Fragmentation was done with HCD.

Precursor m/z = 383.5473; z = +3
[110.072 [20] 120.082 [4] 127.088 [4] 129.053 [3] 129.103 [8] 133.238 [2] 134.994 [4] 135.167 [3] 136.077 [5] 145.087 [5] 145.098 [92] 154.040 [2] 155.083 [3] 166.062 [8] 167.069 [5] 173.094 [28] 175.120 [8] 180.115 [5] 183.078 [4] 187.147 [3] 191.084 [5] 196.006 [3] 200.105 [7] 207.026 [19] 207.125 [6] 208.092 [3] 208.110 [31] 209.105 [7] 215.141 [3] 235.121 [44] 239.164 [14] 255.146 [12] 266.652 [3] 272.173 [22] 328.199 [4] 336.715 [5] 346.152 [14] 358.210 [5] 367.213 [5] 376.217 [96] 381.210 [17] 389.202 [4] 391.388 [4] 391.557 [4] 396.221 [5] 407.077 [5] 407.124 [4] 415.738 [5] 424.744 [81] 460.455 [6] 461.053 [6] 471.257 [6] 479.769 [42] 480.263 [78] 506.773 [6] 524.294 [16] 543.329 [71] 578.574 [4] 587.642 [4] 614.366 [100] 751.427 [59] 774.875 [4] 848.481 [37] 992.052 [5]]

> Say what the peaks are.
110.072,imm. H
145.098,a(2)
155.083,b(2)-H2O
173.094,b(2)
175.120,y(1)
187.147,internal-TL-CO
200.105,internal-AQ
207.125,internal-PH-CO
209.105,internal-HA
215.141,internal-TL
235.121,internal-PH
255.146,y(2)-NH3
272.173,y(2)
367.213,y(7)-H2O++
376.217,y(7)++
415.738,y(8)-H2O++
424.744,y(8)++
479.769,y(9)-H2O++
480.263,y(9)-NH3++
524.294,y(10)++
543.329,y(5)
614.366,y(6)
751.427,y(7)
848.481,y(8)

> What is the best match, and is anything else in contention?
{"TAQPHAGTLPR": "99%"}

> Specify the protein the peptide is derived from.
Rho GTPase-activating protein 17 (ARHGAP17, Q68EM7), residues 786 to 796.

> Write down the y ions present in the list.
y1, y2, y5, y6, y7, y8 and y10.

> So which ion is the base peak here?
The annotation at m/z 614.366 is y(6), which stands for the last 6 residues (AGTLPR), charge 1+.

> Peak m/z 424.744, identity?
That's y(8)++ at m/z 424.744, in other words the last 8 residues (PHAGTLPR), charge 2+.